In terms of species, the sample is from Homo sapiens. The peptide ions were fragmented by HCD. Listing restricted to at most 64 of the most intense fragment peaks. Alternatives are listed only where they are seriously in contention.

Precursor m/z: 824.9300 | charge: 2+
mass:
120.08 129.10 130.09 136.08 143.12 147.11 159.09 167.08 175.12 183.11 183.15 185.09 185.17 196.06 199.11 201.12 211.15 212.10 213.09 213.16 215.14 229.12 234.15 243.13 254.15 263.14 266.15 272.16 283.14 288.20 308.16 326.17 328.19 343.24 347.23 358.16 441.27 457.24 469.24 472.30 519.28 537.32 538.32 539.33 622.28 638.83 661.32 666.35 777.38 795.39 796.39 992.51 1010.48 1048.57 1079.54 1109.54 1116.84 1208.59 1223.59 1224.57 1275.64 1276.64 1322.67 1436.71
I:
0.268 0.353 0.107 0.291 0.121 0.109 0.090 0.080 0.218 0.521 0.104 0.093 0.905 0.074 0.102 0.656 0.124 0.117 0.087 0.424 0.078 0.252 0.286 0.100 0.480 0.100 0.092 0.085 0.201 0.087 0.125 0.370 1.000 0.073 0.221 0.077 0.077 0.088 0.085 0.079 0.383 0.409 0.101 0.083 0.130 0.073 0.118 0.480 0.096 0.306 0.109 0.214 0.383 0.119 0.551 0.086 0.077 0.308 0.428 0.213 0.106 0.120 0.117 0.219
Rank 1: VLDIEGNLEFGDISK
Estimated probability: 0.99
Molecular formula: C73H117N17O26; Calculated monoisotopic mass: 1647.8356 Da; Precursor error: +6.0 ppm; Bonds covered: 10 of 14; Organism: Homo sapiens; Stretches of unproven order: V1-L2, G6-L8, G11-D12
Matched peaks:
Imm-F	120.08
y1-H2O	129.10
y1-NH3	130.09
y1	147.11
int. IS-H2O	183.11
a2	185.17
int. IS	201.12
b2	213.16
int. IE-CO	215.14
int. LD	229.12
y2	234.15
int. IE	243.13
b3	328.19
y3	347.23
int. DIE	358.16
b4	441.27
y5	519.28
y12 2+	661.32
y6	666.35
y7-H2O	777.38
y7	795.39
y10	1079.54
y11	1208.59
y13	1436.71